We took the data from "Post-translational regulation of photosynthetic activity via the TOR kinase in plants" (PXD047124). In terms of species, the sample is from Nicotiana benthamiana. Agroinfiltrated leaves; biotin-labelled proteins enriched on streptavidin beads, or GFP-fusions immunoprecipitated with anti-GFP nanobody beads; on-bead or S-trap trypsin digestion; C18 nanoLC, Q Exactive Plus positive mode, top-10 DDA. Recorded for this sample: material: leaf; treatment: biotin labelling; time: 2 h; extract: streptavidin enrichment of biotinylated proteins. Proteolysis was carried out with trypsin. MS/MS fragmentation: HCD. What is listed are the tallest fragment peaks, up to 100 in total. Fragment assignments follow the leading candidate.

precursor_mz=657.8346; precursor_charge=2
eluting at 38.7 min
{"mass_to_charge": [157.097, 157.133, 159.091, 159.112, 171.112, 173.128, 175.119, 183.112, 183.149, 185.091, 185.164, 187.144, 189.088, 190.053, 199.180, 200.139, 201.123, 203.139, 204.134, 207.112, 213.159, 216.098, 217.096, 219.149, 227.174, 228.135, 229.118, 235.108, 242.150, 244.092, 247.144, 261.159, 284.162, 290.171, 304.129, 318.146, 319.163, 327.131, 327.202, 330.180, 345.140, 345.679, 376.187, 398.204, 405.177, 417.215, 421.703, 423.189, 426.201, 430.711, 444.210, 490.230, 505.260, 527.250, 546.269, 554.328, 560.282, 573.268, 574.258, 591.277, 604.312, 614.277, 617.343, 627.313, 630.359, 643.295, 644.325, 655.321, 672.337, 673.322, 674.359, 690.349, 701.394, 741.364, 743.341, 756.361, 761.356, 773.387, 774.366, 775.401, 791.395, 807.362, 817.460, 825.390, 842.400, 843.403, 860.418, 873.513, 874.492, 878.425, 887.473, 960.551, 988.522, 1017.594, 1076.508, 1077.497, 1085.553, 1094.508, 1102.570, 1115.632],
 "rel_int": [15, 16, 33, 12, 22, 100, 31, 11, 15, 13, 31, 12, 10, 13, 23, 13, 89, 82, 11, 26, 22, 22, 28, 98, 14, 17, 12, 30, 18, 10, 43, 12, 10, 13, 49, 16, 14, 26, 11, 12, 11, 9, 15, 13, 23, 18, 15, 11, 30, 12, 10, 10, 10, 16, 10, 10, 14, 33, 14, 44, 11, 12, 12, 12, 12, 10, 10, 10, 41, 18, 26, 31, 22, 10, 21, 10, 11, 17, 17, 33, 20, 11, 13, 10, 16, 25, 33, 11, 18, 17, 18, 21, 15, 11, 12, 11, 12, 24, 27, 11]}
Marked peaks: 203.139 -> y2; 219.149 -> a2; 247.144 -> b2; 290.171 -> y3; 327.131 -> int(ENT-H2O); 345.140 -> int(ENT); 376.187 -> b3; 423.189 -> int(TSFS); 444.210 -> int(VENT); 490.230 -> b4; 573.268 -> b5-H2O; 591.277 -> b5; 672.337 -> b6-H2O; 673.322 -> b6-NH3; 690.349 -> b6; 773.387 -> b7-H2O; 774.366 -> b7-NH3; 791.395 -> b7; 860.418 -> b8-H2O; 878.425 -> b8; 1094.508 -> b10-H2O
Candidate sequences:
1. FVENTVTSFSLA	99%
PTMs: none
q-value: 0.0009
Measured neutral mass: 1313.655 Da
Order not shown by the fragments: F1-V2, L11-A12